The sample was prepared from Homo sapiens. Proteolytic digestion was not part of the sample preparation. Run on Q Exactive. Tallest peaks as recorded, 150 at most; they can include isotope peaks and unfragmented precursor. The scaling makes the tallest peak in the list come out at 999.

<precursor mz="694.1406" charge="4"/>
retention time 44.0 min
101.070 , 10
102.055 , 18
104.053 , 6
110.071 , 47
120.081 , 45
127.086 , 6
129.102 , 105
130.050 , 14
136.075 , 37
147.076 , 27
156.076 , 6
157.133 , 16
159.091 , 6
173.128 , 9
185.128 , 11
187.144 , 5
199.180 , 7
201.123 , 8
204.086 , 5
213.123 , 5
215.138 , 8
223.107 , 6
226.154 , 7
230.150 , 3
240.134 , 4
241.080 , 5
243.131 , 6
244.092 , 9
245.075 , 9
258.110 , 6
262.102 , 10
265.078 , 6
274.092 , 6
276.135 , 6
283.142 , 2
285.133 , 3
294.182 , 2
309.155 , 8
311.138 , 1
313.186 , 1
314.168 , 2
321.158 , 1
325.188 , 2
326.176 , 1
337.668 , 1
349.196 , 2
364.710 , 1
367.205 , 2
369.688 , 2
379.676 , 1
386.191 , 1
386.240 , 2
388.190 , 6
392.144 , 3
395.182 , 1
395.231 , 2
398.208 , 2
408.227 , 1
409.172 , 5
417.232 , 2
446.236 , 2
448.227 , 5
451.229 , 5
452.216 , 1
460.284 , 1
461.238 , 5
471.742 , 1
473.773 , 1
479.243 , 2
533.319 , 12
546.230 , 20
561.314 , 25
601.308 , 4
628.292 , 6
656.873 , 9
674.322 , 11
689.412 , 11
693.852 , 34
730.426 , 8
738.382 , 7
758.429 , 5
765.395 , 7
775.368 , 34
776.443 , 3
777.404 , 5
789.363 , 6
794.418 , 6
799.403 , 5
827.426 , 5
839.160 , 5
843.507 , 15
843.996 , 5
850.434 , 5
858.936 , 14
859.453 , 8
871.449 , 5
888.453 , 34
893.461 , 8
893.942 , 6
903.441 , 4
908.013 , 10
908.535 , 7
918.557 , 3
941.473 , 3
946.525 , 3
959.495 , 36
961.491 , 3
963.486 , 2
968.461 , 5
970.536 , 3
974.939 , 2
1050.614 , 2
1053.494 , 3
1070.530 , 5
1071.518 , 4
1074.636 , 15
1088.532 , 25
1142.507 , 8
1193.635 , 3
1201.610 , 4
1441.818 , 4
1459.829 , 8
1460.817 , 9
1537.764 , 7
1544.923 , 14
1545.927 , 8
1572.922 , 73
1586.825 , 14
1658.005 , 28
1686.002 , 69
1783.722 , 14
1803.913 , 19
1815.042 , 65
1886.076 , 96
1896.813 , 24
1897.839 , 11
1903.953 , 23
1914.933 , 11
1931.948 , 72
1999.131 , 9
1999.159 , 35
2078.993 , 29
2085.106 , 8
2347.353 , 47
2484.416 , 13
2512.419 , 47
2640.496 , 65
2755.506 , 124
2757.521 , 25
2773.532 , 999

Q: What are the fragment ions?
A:
- y2, 262.102
- y3, 409.172
- y4, 546.230
- y5, 674.322
- y5 2+, 337.668
- y6, 775.368
- y6 2+, 388.190
- y7, 888.453
- y8, 959.495
- y9, 1088.532
- y10, 1201.610
- y10 2+, 601.308
- y18, 2085.106
- b4, 448.227
- b5, 561.314
- b6, 689.412
- b7, 776.443
- b8 2+, 417.232
- b9 2+, 473.773
- b10, 1074.636
- b13, 1459.829
- b13 2+, 730.426
- b14, 1572.922
- b15, 1686.002
- b15 2+, 843.507
- b16, 1815.042
- b16 2+, 908.013
- b17, 1886.076
- b18, 1999.159
- b19 2+, 1050.614
- b22, 2512.419
- b23, 2640.496
- y2-H2O, 244.092
- y2-NH3, 245.075
- y3-NH3, 392.144
- y6-NH3 2+, 379.676
- y8-H2O, 941.473
- y8-NH3 2+, 471.742
- y9-H2O, 1070.530
- y9-NH3, 1071.518
- y13-H2O 2+, 777.404
- b7-H2O, 758.429
- b8-H2O 2+, 408.227
- b13-H2O, 1441.818
- b21-H2O, 2347.353
- a5, 533.319
- a14, 1544.923
- a15, 1658.005
- p, 2773.532
- int LEA, 314.168
- int TKH-H2O, 349.196
- int TKH, 367.205
- int GLKS, 386.240
- immonium Q, 101.070
- immonium E, 102.055
- immonium H, 110.071
- immonium F, 120.081
- immonium Y, 136.075
- a14 isotope, 1545.927

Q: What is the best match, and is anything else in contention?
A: RAYGLKSGLKKQELLEALTKHFQD
Est. probability: 0.99
Close rivals: none